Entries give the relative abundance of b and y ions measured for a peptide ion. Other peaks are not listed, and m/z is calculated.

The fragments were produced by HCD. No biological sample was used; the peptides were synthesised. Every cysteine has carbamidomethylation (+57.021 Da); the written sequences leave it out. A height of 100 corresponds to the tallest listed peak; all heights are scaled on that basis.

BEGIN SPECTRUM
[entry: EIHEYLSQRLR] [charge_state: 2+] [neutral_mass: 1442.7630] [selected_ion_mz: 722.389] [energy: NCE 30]
#Peak m/z | Relative % | Ion
175.119 | 100 | y1
288.203 | 7 | y2
380.193 | 41 | b3
468.275 | 15 | y7^2
509.235 | 27 | b4
601.325 | 80 | y9^2
657.867 | 47 | y10^2
935.542 | 15 | y7
1064.585 | 14 | y8
1269.659 | 9 | b10
END SPECTRUM

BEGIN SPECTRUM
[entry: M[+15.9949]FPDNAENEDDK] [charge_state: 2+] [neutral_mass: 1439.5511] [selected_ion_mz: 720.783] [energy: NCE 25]
#Peak m/z | Relative % | Ion
147.113 | 2 | y1
262.140 | 5 | y2
295.111 | 43 | b2
377.167 | 3 | y3
392.164 | 2 | b3
506.209 | 2 | y4
507.191 | 1 | b4
573.731 | 52 | y10^2
620.252 | 6 | y5
621.234 | 2 | b5
647.265 | 4 | y11^2
692.271 | 2 | b6
749.295 | 5 | y6
820.332 | 6 | y7
821.313 | 2 | b7
934.375 | 7 | y8
935.356 | 3 | b8
1049.402 | 6 | y9
1146.455 | 100 | y10
1293.523 | 2 | y11
END SPECTRUM

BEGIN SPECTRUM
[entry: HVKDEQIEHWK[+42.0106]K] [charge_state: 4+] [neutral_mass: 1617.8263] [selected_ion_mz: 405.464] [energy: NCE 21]
#Peak m/z | Relative % | Ion
147.113 | 9 | y1
237.135 | 17 | b2
240.632 | 22 | b4^2
252.152 | 10 | y3^2
305.153 | 9 | b5^2
317.218 | 27 | y2
320.682 | 22 | y4^2
369.182 | 9 | b6^2
372.853 | 100 | b9^3
385.203 | 8 | y5^2
425.725 | 15 | b7^2
434.879 | 5 | b10^3
441.745 | 29 | y6^2
461.574 | 14 | y10^3
480.257 | 2 | b4
490.246 | 47 | b8^2
491.581 | 14 | b11^3
494.596 | 47 | y11^3
503.298 | 90 | y3
505.775 | 22 | y7^2
558.775 | 35 | b9^2
570.296 | 13 | y8^2
627.809 | 22 | y9^2
640.357 | 17 | y4
651.815 | 3 | b10^2
691.857 | 2 | y10^2
769.399 | 3 | y5
979.484 | 2 | b8
END SPECTRUM

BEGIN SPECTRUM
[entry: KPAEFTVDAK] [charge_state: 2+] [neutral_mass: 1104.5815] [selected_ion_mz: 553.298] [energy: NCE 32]
#Peak m/z | Relative % | Ion
147.113 | 24 | y1
218.150 | 100 | y2
226.155 | 13 | b2
297.192 | 4 | b3
333.177 | 17 | y3
426.235 | 7 | b4
432.245 | 6 | y4
480.245 | 3 | b9^2
489.251 | 55 | y9^2
533.293 | 13 | y5
573.303 | 5 | b5
674.351 | 9 | b6
680.361 | 14 | y6
773.419 | 8 | b7
809.404 | 19 | y7
880.441 | 30 | y8
888.446 | 51 | b8
959.483 | 14 | b9
977.494 | 78 | y9
END SPECTRUM

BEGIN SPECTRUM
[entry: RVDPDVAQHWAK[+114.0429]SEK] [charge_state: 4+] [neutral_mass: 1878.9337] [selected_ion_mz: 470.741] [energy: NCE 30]
#Peak m/z | Relative % | Ion
147.113 | 8 | y1
234.632 | 1 | b4^2
256.177 | 7 | b2
276.155 | 3 | y2
292.145 | 3 | b5^2
363.187 | 8 | y3
371.204 | 82 | b3
400.204 | 1 | y9^3
468.257 | 23 | b4
500.254 | 33 | y7^2
503.920 | 5 | y12^3
509.757 | 2 | b9^2
564.283 | 7 | y8^2
583.283 | 100 | b5
599.802 | 62 | y9^2
605.325 | 9 | y4
649.336 | 37 | y10^2
676.362 | 15 | y5
682.352 | 10 | b6
706.849 | 12 | y11^2
753.389 | 1 | b7
755.376 | 2 | y12^2
862.442 | 23 | y6
999.501 | 11 | y7
END SPECTRUM

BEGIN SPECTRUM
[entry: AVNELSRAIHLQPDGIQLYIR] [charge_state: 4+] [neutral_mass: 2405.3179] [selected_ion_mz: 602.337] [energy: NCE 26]
#Peak m/z | Relative % | Ion
171.113 | 6 | b2
175.119 | 7 | y1
226.137 | 3 | y3^2
282.679 | 3 | y4^2
288.203 | 9 | y2
346.708 | 6 | y5^2
451.266 | 40 | y3
515.611 | 2 | b14^3
534.618 | 2 | b15^3
537.801 | 2 | y9^2
546.301 | 4 | b10^2
564.350 | 57 | y4
602.844 | 9 | b11^2
666.873 | 41 | b12^2
692.409 | 44 | y5
746.078 | 15 | y19^3
772.913 | 10 | b14^2
779.101 | 2 | y20^3
801.423 | 100 | b15^2
857.965 | 49 | b16^2
862.515 | 2 | y7
921.995 | 20 | b17^2
954.537 | 4 | b9
978.537 | 2 | b18^2
1074.594 | 2 | y9
1091.596 | 1 | b10
1204.680 | 3 | b11
1332.738 | 3 | b12
END SPECTRUM

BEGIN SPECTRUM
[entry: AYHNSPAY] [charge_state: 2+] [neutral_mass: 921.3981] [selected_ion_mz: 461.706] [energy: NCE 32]
#Peak m/z | Relative % | Ion
182.081 | 100 | y1
235.108 | 2 | b2
253.118 | 9 | y2
287.124 | 5 | b5^2
335.651 | 17 | b6^2
350.171 | 4 | y3
371.169 | 2 | b7^2
372.167 | 40 | b3
486.210 | 25 | b4
573.242 | 75 | b5
670.294 | 13 | b6
741.331 | 24 | b7
END SPECTRUM

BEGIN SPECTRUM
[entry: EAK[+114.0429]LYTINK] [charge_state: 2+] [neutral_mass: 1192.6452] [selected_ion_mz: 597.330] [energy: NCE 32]
#Peak m/z | Relative % | Ion
147.113 | 25 | y1
201.087 | 4 | b2
261.156 | 92 | y2
360.190 | 10 | b5^2
374.240 | 29 | y3
443.225 | 38 | b3
475.287 | 64 | y4
497.290 | 20 | y7^2
532.809 | 7 | y8^2
556.309 | 7 | b4
638.351 | 100 | y5
719.372 | 4 | b5
751.435 | 88 | y6
820.420 | 3 | b6
933.504 | 3 | b7
993.573 | 16 | y7
1064.610 | 2 | y8
END SPECTRUM

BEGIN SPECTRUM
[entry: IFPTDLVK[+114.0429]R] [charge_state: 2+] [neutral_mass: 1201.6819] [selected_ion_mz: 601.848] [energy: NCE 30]
#Peak m/z | Relative % | Ion
175.119 | 4 | y1
261.160 | 12 | b2
417.257 | 4 | y2
423.246 | 2 | y6^2
471.772 | 100 | y7^2
516.325 | 6 | y3
545.306 | 12 | y8^2
629.409 | 7 | y4
744.436 | 17 | y5
845.484 | 18 | y6
942.537 | 55 | y7
END SPECTRUM